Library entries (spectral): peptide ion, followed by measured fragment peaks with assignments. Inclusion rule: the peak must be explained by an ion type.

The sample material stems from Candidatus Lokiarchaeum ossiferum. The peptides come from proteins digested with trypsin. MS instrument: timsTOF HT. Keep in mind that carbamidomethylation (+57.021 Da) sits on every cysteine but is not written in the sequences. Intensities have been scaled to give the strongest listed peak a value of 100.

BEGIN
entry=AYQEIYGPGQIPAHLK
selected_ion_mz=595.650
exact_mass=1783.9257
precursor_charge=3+
#|mass|Height|annotation
1|235.111|14|b2
2|396.224|12|internal PGQI
3|419.241|17|internal IPAH
4|475.181|17|b4-NH3
5|509.299|11|y10^2+
6|565.346|100|y5
7|590.829|18|y11^2+
8|591.334|21|y11^2+ 13C
9|605.297|31|b5
10|678.427|50|y6
11|711.881|15|y13^2+
12|767.411|16|y14-NH3^2+
13|775.921|12|y14^2+
14|807.353|17|b7-H2O
15|825.379|17|b7
16|863.497|17|y8
17|960.559|26|y9
18|1017.564|12|y10
END
Probability: 99%

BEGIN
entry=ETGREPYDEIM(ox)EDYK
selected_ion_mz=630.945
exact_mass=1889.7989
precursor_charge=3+
#|mass|Height|annotation
1|310.173|16|y2
2|326.657|14|b6-H2O^2+
3|426.208|14|b4-H2O
4|440.227|7|internal GREP
5|463.203|6|y7-H2O^2+
6|465.702|21|b8-H2O^2+
7|474.699|7|b8^2+
8|520.719|11|y8-H2O^2+
9|530.221|13|b9-H2O^2+
10|554.253|19|y4
11|555.249|100|b5-H2O
12|573.255|14|b5
13|625.267|13|parent-NH3^3+
14|652.301|16|b6-H2O
15|660.772|8|b11-NH3^2+
16|701.275|65|y5
17|750.366|12|y6-CH4SO
18|814.368|54|y6
19|815.382|10|b7-H2O
20|830.874|9|y13^2+
21|926.398|7|y7-NH3
22|930.406|10|b8-H2O
23|943.411|33|y7
24|948.403|17|b8
25|1058.437|36|y8
26|1059.426|41|b9-H2O
END
Probability: 99%

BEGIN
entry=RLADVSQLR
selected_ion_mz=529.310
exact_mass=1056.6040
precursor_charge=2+
#|mass|Height|annotation
1|271.177|4|y2-NH3
2|288.202|2|y2
3|312.675|2|b6-H2O^2+
4|341.227|5|b3
5|439.229|19|b4-NH3
6|456.256|82|b4
7|503.293|11|y4
8|520.305|21|parent-H2O^2+
9|520.798|100|parent-NH3^2+
10|538.303|3|b5-NH3
11|555.326|17|b5
12|602.361|84|y5
13|624.346|2|b6-H2O
14|625.332|5|b6-NH3
15|642.357|26|b6
16|699.378|3|y6-H2O
17|717.384|11|y6
18|742.418|7|a7
19|753.382|5|b7-NH3
20|770.416|39|b7
21|788.424|34|y7
22|855.505|24|a8
23|866.479|4|b8-NH3
24|883.498|27|b8
25|901.513|44|y8
END
Probability: 99%

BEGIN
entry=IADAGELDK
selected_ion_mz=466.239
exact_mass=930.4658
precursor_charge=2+
#|mass|Height|annotation
1|262.138|5|y2
2|300.154|7|b3
3|373.134|6|internal DAGE
4|375.225|12|y3
5|504.271|3|y4
6|557.257|2|b6
7|561.289|23|y5
8|614.312|1|y6-H2O
9|632.325|30|y6
10|729.337|6|y7-H2O
11|747.352|90|y7
12|800.373|5|y8-H2O
13|818.390|100|y8
END
Probability: 99%

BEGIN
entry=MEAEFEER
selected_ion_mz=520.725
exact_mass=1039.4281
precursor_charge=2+
#|mass|Height|annotation
1|233.098|2|a2
2|261.089|7|b2
3|304.163|5|y2
4|332.122|6|b3
5|415.192|4|y3-H2O
6|433.209|3|y3
7|580.272|31|y4
8|691.313|3|y5-H2O
9|709.312|27|y5
10|780.350|100|y6
11|891.389|2|y7-H2O
12|909.395|44|y7
END
Probability: 99%